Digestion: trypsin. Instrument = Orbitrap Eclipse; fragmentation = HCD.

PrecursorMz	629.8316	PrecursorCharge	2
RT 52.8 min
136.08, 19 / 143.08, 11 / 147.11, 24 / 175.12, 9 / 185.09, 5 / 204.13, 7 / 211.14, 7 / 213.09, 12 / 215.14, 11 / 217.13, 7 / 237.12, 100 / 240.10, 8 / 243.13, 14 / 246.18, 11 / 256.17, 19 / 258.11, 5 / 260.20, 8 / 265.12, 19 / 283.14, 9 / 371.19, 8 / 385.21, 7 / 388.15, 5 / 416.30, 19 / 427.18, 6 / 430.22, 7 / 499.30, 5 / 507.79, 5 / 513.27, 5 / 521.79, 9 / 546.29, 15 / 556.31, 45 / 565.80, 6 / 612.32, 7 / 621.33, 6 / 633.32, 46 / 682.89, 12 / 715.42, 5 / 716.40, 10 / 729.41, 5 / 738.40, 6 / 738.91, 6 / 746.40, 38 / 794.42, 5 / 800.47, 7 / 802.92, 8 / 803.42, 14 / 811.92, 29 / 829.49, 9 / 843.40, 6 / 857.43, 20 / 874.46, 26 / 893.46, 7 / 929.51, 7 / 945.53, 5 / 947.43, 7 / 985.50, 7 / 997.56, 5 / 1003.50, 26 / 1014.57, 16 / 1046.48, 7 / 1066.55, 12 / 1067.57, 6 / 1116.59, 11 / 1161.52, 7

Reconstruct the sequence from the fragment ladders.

A precursor at m/z 629.8316 with charge 2+ means a neutral mass of 1257.649 Da.

y ladder (C-terminus first), start = water + proton (19.018):
y1 147.11: +128.09 = K
y2 246.18: +99.07 = V
y? 546.29: +300.11 = a gap that could be H + Y, or N + W
y? 633.32: +87.03 = S
y? 746.40: +113.08 = L/I
y? 874.46: +128.06 = Q
y? 1003.50: +129.04 = E
y? 1116.59: +113.09 = L/I
Taking the last y ion from MH+ leaves 142.07 = a gap consistent with A + A

b-ion series, N-terminus onward, starting at 1.007 (a proton):
b2 143.08: +142.07 = a gap consistent with A + A
b3 256.17: +113.09 = L/I
b4 385.21: +129.04 = E
b5 513.27: +128.06 = Q

What the steps support is [gap 142.07]LEQLS[gap 300.11]VK; they leave the rest open. Leu and Ile weigh the same, so both are written L.

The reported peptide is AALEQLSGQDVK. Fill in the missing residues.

- AA: calculated 142.074, observed 142.07
- GQD: calculated 300.107, observed 300.11
The whole peptide comes to 1257.656 Da, against 1257.649 measured.

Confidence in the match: 99%
Fragment matches:
| m/z | ion |
|---|---|
| 143.08 | b2 |
| 147.11 | y1 |
| 246.18 | y2 |
| 256.17 | b3 |
| 371.19 | internal-LEQ |
| 385.21 | b4 |
| 388.15 | internal-SGQD |
| 513.27 | b5 |
| 546.29 | y5 |
| 633.32 | y6 |
| 746.40 | y7 |
| 857.43 | y8-NH3 |
| 874.46 | y8 |
| 985.50 | y9-H2O |
| 1003.50 | y9 |
| 1116.59 | y10 |